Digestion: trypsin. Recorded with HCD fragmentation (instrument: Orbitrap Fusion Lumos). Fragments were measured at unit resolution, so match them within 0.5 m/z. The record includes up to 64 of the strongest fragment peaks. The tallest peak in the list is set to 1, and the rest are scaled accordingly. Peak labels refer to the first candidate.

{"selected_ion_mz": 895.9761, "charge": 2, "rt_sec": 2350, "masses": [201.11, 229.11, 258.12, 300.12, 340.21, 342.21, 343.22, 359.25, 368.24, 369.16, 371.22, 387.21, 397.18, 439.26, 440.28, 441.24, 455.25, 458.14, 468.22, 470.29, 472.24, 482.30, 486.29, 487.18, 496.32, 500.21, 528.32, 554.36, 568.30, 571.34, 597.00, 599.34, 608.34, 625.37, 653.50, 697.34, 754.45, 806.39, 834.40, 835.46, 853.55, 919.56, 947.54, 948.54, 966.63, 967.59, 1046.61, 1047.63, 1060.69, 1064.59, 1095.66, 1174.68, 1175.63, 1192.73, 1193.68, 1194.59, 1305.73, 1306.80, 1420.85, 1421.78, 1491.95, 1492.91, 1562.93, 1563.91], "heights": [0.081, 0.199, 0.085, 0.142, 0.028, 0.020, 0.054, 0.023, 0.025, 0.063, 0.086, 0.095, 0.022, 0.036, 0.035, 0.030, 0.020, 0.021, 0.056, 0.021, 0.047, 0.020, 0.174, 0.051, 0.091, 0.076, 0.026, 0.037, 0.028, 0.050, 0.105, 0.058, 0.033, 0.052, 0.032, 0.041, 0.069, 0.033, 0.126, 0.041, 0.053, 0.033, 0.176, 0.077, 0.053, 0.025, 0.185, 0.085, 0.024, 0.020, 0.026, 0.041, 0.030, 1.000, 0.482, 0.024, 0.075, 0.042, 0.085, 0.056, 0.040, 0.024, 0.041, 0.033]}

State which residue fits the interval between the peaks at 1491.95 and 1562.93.
Observed 70.98, residue mass 71.04, matched to alanine (A).

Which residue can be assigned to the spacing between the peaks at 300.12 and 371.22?
Between the peaks lies a gap of 71.10, matching alanine (A), for which the residue mass is 71.04.

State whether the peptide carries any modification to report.
No.

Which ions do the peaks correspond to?
359.25: y3 | 496.32: y4 | 625.37: y5 | 754.45: y6 | 853.55: y7 | 966.63: y8 | 1095.66: y9 | 1192.73: y10 | 597.00: y10²⁺ | 1305.73: y11 | 653.50: y11²⁺ | 1420.85: y12 | 1491.95: y13 | 1562.93: y14 | 229.11: b2 | 300.12: b3 | 371.22: b4 | 486.29: b5 | 599.34: b6 | 342.21: y3-NH3 | 608.34: y5-NH3 | 1174.68: y10-H2O | 468.22: b5-H2O | 201.11: a2 | 343.22: a4 | 571.34: a6 | 487.18: b5 isotope | 967.59: y8 isotope | 1193.68: y10 isotope | 1306.80: y11 isotope | 1421.78: y12 isotope | 1492.91: y13 isotope | 1563.91: y14 isotope

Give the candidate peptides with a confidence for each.
VEAADIPELVEEHLVK, probability 99%

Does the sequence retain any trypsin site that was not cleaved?
Zero.

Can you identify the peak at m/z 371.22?
Ion b4 is the peak at m/z 371.22: the first 4 residues (VEAA), charge 1+.

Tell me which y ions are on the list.
y3, y4, y5, y6, y7, y8, y9, y10, y11, y12, y13 and y14.

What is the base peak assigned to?
The ion y10 gives the peak at m/z 1192.73; it corresponds to the last 10 residues (PELVEEHLVK), charge 1+.